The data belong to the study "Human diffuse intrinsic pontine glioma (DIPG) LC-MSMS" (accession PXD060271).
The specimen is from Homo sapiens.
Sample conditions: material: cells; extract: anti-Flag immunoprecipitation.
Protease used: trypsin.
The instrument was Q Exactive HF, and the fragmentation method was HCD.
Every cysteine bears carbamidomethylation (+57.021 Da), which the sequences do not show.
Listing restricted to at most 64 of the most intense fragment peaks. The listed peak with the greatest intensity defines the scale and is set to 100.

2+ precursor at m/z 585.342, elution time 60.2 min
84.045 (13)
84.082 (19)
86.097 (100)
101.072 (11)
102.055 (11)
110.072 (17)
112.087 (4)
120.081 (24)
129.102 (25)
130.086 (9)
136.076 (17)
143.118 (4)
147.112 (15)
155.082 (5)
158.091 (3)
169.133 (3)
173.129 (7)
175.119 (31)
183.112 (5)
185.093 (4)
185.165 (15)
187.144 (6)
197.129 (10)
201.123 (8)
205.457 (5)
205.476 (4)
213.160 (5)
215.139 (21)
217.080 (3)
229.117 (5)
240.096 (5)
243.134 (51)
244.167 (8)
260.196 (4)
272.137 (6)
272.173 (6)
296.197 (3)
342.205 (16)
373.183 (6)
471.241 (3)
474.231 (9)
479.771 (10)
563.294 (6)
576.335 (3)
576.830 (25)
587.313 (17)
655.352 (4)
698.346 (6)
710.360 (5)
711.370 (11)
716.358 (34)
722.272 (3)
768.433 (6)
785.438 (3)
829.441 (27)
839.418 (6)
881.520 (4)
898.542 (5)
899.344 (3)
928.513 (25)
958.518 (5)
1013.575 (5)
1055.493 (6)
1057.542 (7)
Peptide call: RDLAQALINR
Conf.: confident
Mods: none
Elemental formula: C49H88N18O15
Bond coverage: 6 of 9
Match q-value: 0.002
Protein match: 28S rRNA (cytosine(4447)-C(5))-methyltransferase (NOP2, P46087)
Precursor neutral mass: 1168.669 Da
What each peak is: {"84.045": "Q-NH3 immonium", "86.097": "L/I immonium", "101.072": "Q immonium", "112.087": "R-NH3 immonium", "158.091": "y1-NH3", "175.119": "y1", "272.137": "b2", "576.335": "prec-H2O++", "576.830": "prec-NH3++", "655.352": "b6", "768.433": "b7", "881.520": "b8", "898.542": "y8", "1013.575": "y9"}